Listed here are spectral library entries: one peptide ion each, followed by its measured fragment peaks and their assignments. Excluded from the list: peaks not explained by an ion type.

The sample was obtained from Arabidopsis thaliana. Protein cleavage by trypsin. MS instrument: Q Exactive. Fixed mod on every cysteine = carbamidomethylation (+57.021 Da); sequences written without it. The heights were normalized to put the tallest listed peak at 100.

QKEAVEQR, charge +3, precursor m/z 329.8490
158.093 ... 24 y(1)-17;
175.120 ... 74 y(1);
185.093 ... 16 b(3)-17^2;
240.135 ... 30 b(2)-17;
286.152 ... 23 y(2)-17;
303.179 ... 72 y(2);
369.179 ... 16 b(3)-17;
414.212 ... 50 y(3)-18;
428.254 ... 48 internal KEAV;
432.223 ... 100 y(3);
440.213 ... 31 b(4)-17;
531.294 ... 15 y(4);
602.329 ... 16 y(5);
731.372 ... 15 y(6)
Confidence in the match: 99%

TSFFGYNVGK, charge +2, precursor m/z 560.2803
120.082 ... 100 F immonium;
129.103 ... 7 y(1)-18;
130.087 ... 3 y(1)-17;
136.076 ... 7 Y immonium;
147.113 ... 4 y(1);
161.093 ... 25 a(2);
171.077 ... 5 b(2)-18;
186.125 ... 5 y(2)-18;
189.088 ... 17 b(2);
193.098 ... 1 internal GY-28;
204.135 ... 13 y(2);
207.114 ... 10 internal SF-28;
214.120 ... 3 internal NV;
221.092 ... 1 internal GY;
235.109 ... 3 internal SF;
267.150 ... 15 internal FF-28;
278.115 ... 4 internal YN;
295.144 ... 4 internal FF;
303.204 ... 10 y(3);
318.147 ... 16 b(3)-18;
335.136 ... 13 internal GYN;
336.155 ... 3 b(3);
368.163 ... 1 internal FGY;
400.220 ... 3 y(4)-17;
417.247 ... 11 y(4);
434.205 ... 6 internal GYNV;
482.204 ... 5 internal FGYN;
580.311 ... 7 y(5);
620.306 ... 1 y(6)-17;
637.334 ... 42 y(6);
784.403 ... 35 y(7);
931.474 ... 15 y(8);
1018.500 ... 3 y(9)
Confidence in the match: 99%

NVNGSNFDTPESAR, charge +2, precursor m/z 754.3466
120.082 ... 5 F immonium;
159.077 ... 4 internal SA;
172.072 ... 6 internal NG;
175.119 ... 20 y(1);
186.125 ... 100 a(2);
197.093 ... 4 b(2)-17;
202.082 ... 4 internal SN;
214.120 ... 40 b(2);
246.158 ... 4 y(2);
311.138 ... 4 b(3)-17;
328.162 ... 5 b(3);
333.193 ... 18 y(3);
373.147 ... 4 internal NGSN;
385.178 ... 4 b(4);
462.227 ... 4 y(4);
542.252 ... 4 y(5)-17;
559.287 ... 66 y(5);
643.301 ... 3 y(6)-17;
660.336 ... 70 y(6);
757.345 ... 3 y(7)-18;
775.362 ... 44 y(7);
922.431 ... 32 y(8);
1019.432 ... 4 y(9)-17;
1036.473 ... 35 y(9);
1123.504 ... 16 y(10);
1163.486 ... 4 y(11)-17;
1180.527 ... 39 y(11);
1277.554 ... 17 y(12)-17;
1294.572 ... 58 y(12)
Confidence in the match: 99%

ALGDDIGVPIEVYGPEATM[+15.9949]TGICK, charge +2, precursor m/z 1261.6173
129.103 ... 12 y(1)-18;
185.130 ... 10 b(2);
229.119 ... 9 internal DI;
286.141 ... 18 internal LGD;
298.141 ... 10 internal PEA;
307.145 ... 13 y(2);
340.188 ... 17 internal PIE;
357.175 ... 14 b(4);
385.210 ... 10 internal DIGV;
401.168 ... 28 internal LGDD;
439.258 ... 17 internal VPIE;
454.194 ... 23 b(5)-18;
472.204 ... 28 b(5);
578.299 ... 11 y(5);
585.293 ... 10 b(6);
614.318 ... 10 a(7);
624.301 ... 11 b(7)-18;
642.313 ... 26 b(7);
713.387 ... 20 a(8);
723.370 ... 26 b(8)-18;
725.335 ... 11 y(6);
741.382 ... 35 b(8);
826.386 ... 14 y(7);
897.423 ... 13 y(8);
1059.521 ... 14 y(10)-64;
1116.539 ... 25 y(11)-64;
1123.517 ... 23 y(10);
1180.540 ... 50 y(11);
1279.604 ... 21 y(12)-64;
1343.605 ... 35 y(12);
1378.675 ... 8 y(13)-64;
1442.672 ... 13 y(13);
1571.722 ... 13 y(14);
1717.857 ... 72 y(16)-64;
1763.856 ... 8 y(16)-18;
1781.862 ... 100 y(16);
1937.959 ... 9 y(18)
Confidence in the match: 99%